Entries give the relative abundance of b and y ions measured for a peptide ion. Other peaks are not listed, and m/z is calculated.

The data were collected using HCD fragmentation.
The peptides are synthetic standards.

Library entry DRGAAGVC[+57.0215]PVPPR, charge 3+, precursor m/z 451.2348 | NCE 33
175.119	15 y1
185.116	5 y3^2
234.650	1 y4^2
264.630	1 b6^2
272.135	2 b2
272.172	5 y2
283.176	6 y5^2
314.164	2 b7^2
329.157	1 b3
363.192	4 y6^2
369.224	61 y3
394.179	1 b8^2
400.194	1 b4
468.293	8 y4
471.231	3 b5
528.253	47 b6
565.346	100 y5
589.293	1 b12^2
627.321	57 b7
725.376	6 y6
787.352	12 b8
983.473	1 b10

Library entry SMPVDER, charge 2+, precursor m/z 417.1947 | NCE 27
175.119	4 y1
219.080	9 b2
304.162	27 y2
308.158	100 y5^2
316.133	1 b3
373.679	1 y6^2
419.188	16 y3
518.257	13 y4
615.310	81 y5

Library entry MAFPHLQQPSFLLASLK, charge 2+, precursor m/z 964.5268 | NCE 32
147.113	36 y1
347.229	33 y3
350.153	42 b3
418.266	54 y4
584.265	37 b5
741.427	38 y13^2
789.954	39 y14^2
975.587	100 y9
1231.704	49 y11
1284.619	40 b11
1344.789	43 y12

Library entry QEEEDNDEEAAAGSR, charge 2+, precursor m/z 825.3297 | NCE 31
175.119	19 y1
258.108	56 b2
262.151	17 y2
319.172	98 y3
387.151	24 b3
390.210	100 y4
461.247	93 y5
516.194	10 b4
532.284	95 y6
631.221	6 b5
661.326	70 y7
745.263	4 b6
790.369	71 y8
860.290	3 b7
905.396	65 y9
1019.439	70 y10
1134.466	80 y11
1263.508	42 y12
1392.551	60 y13
1521.594	8 y14

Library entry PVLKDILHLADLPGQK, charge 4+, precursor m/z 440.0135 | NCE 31
147.113	8 y1
197.128	20 b2
215.126	47 y4^2
219.657	1 b4^2
271.668	1 y5^2
275.171	4 y2
277.171	2 b5^2
306.192	1 b8^3
310.213	6 b3
332.193	28 y3
333.713	1 b6^2
343.887	1 b9^3
367.566	2 b10^3
402.240	1 y11^3
405.908	20 b11^3
429.246	78 y4
438.307	2 b4
458.784	28 b8^2
483.280	1 y13^3
489.772	2 y9^2
515.326	12 b9^2
520.975	1 y14^3
542.330	3 y5
546.314	1 y10^2
550.845	8 b10^2
553.334	3 b5
553.998	1 y15^3
602.856	1 y11^2
608.358	100 b11^2
657.357	4 y6
660.370	2 y12^2
664.900	5 b12^2
666.419	3 b6
724.417	1 y13^2
728.394	3 y7
779.503	3 b7
780.959	1 y14^2
841.478	1 y8
916.561	2 b8
1215.710	1 b11

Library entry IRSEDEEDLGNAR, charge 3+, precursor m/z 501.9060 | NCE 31
175.119	9 y1
246.156	3 y2
265.656	4 y5^2
270.192	3 b2
301.151	4 b5^2
360.199	11 y3
365.672	3 b6^2
417.220	100 y4
430.193	3 b7^2
486.267	7 b4
487.707	4 b8^2
530.305	27 y5
601.294	25 b5
645.331	29 y6
695.813	2 y12^2
730.337	28 b6
774.374	5 y7
859.379	10 b7
974.406	39 b8

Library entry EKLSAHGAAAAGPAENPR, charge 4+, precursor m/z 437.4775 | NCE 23
175.119	3 y1
258.132	1 y4^2
272.172	14 y2
336.514	1 b11^3
342.177	63 y6^2
355.521	2 b12^3
370.688	12 y7^2
386.215	21 y3
387.872	1 b13^3
397.711	2 b8^2
411.551	1 b14^3
433.230	6 b9^2
468.749	22 b10^2
497.255	8 y16^3
504.267	16 b11^2
515.257	51 y4
532.778	100 b12^2
581.304	3 b13^2
586.294	48 y5
616.823	7 b14^2
681.344	2 b15^2
683.347	10 y6
740.369	3 y7
865.453	1 b9
936.490	1 b10
1007.527	1 b11
1064.548	2 b12